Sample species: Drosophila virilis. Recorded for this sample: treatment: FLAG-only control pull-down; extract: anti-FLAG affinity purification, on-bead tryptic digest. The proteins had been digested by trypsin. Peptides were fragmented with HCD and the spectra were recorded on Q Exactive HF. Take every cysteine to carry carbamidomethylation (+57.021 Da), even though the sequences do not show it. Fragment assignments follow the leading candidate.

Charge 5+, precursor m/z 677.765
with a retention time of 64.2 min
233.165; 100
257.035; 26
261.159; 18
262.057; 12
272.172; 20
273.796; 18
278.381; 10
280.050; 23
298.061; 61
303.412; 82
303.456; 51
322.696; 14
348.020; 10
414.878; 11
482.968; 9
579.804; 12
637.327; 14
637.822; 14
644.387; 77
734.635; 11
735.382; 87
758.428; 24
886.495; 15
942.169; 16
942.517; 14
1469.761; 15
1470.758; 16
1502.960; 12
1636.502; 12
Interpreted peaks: 272.172 = y2, 644.387 = y5, 322.696 = y5 2+, 758.428 = y6, 886.495 = y7, 579.804 = y10 2+, 637.327 = y11 2+, 1469.761 = y13, 735.382 = y13 2+, 942.169 = y24 3+, 261.159 = b2, 233.165 = a2, 1470.758 = y13 iso1
Peptide candidates:
1) LFTAQNIMRPQIQFKVPVDNSAQNPFKPR, probability 90%
Modifications: none
Formula: C153H242N44O41S
Intensity explained: 53%
Backbone bonds with an ion: 9 of 28
Precursor neutral mass: 3383.789 Da
Residues whose order the peaks leave open: L1-F2, T3-Q5, N6-V16, P17-V18, N20-A22, P25-K27, P28-R29